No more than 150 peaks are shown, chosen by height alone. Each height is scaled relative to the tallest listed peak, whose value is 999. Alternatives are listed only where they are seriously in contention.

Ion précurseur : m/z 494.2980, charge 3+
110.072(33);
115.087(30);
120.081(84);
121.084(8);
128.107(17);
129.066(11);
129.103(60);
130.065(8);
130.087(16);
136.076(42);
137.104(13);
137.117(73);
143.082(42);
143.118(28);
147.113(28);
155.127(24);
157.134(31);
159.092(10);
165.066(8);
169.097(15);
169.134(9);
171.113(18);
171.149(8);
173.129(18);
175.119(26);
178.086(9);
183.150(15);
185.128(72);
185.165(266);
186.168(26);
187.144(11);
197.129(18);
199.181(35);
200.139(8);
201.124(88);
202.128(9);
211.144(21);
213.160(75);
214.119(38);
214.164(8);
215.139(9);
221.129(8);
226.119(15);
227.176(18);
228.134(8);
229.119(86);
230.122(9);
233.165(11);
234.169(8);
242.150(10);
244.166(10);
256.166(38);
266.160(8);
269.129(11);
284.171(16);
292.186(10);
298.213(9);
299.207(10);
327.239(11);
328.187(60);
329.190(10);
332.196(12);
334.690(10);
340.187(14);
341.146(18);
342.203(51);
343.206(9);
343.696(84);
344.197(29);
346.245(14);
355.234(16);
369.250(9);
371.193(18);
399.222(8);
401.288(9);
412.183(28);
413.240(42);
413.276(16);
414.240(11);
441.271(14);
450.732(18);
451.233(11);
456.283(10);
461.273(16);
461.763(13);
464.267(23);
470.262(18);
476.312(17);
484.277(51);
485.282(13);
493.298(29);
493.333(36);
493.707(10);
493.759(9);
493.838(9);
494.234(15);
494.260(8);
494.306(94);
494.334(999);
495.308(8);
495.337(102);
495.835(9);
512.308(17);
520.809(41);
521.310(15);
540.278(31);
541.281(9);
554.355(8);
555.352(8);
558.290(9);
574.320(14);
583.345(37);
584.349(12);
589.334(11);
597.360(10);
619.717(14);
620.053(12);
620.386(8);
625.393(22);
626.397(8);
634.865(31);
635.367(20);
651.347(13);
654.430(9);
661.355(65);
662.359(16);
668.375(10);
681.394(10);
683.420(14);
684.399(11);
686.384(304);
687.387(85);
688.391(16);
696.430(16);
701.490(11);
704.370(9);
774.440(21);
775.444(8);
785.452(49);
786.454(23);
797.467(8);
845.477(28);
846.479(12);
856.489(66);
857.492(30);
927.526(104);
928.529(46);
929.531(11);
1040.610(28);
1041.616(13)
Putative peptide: LVDIIAAVPQDAKK
Confidence: 0.99
Mods: none | Monoisotopic mass: 1479.8661 Da | Precursor error: +4.1 ppm | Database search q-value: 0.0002 | From protein: Elongator complex protein 3 (Elp3, Q9VQZ6) | Location: 59-72 | Residues whose order the peaks leave open: A12-K13
Interpreted peaks:
147.11 y1
346.25 y3
461.27 y4
589.33 y5
686.38 y6
343.70 y6++
785.45 y7
856.49 y8
927.53 y9
464.27 y9++
1040.61 y10
520.81 y10++
634.87 y12++
684.40 y13++
213.16 b2
328.19 b3
441.27 b4
554.36 b5
625.39 b6
696.43 b7
129.10 y1-H2O
130.09 y1-NH3
668.38 y6-H2O
334.69 y6-H2O++
185.17 a2
413.28 a4
115.09 int. AA-CO
143.08 int. AA
143.12 int. AV-CO
157.13 int. IA-CO
169.13 int. VP-CO
171.11 int. AV
185.13 int. IA
197.13 int. VP
199.18 int. II-CO
200.14 int. AK
201.12 int. DI-CO
226.12 int. PQ
227.18 int. II
229.12 int. DI
242.15 int. AAV
256.17 int. IAA
298.21 int. IIA
341.15 int. PQD
342.20 int. DII
355.23 int. IAAV
369.25 int. IIAA
412.18 int. PQDA
413.24 int. DIIA
540.28 int. PQDAK
186.17 a2 isotope
202.13 int. DI-CO isotope
214.16 b2 isotope
230.12 int. DI isotope
329.19 b3 isotope
343.21 int. DII isotope
344.20 y6++ isotope
414.24 int. DIIA isotope
521.31 y10++ isotope
541.28 int. PQDAK isotope
626.40 b6 isotope
635.37 y12++ isotope
687.39 y6 isotope
688.39 y6 2nd isotope
786.45 y7 isotope
857.49 y8 isotope
928.53 y9 isotope
929.53 y9 2nd isotope
1041.62 y10 isotope

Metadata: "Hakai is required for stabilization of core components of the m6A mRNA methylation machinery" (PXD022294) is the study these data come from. The sample originates from Drosophila melanogaster. The sample: strain: S2R+; material: cells; silac mix: Hakai knockdown (heavy) vs lacZ control knockdown (light), forward. Protease: trypsin. Run on Q Exactive Plus, fragmented with HCD.